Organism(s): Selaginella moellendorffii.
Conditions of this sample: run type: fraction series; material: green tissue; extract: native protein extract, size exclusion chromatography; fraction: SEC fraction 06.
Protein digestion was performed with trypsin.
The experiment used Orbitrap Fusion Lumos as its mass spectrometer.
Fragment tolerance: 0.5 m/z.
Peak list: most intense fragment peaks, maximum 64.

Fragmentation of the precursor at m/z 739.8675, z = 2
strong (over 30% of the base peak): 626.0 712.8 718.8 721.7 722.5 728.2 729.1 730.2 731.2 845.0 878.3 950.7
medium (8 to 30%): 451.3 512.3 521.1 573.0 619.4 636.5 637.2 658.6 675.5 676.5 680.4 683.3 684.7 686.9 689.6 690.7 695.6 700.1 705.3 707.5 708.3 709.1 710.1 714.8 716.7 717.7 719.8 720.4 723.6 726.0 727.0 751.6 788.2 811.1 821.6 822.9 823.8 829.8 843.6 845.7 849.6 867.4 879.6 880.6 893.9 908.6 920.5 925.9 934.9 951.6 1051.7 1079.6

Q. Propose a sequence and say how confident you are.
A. {"IDTAQAQDGQYLR": 0.99}

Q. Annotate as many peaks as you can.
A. 451.3: y3, 512.3: b5-NH3, 619.4: y5-NH3, 626.0: y11 2+, 636.5: y5, 731.2: precursor-H2O 2+, 751.6: y6, 843.6: b8, 879.6: y7, 880.6: y7 M+1, 950.7: y8, 951.6: y8 M+1

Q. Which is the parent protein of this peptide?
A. Cell morphogenesis protein N-terminal domain-containing protein (SELMODRAFT_117643, D8SIJ7), residues 26 to 38 (not unique: other genes encoding it, 1).

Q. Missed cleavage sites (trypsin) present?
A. Count: 0.

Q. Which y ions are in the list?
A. y3, y5, y6, y7, y8 and y11.

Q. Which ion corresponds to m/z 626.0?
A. m/z 626.0 is labelled y11 2+, which refers to the last 11 residues (TAQAQDGQYLR), charge 2+.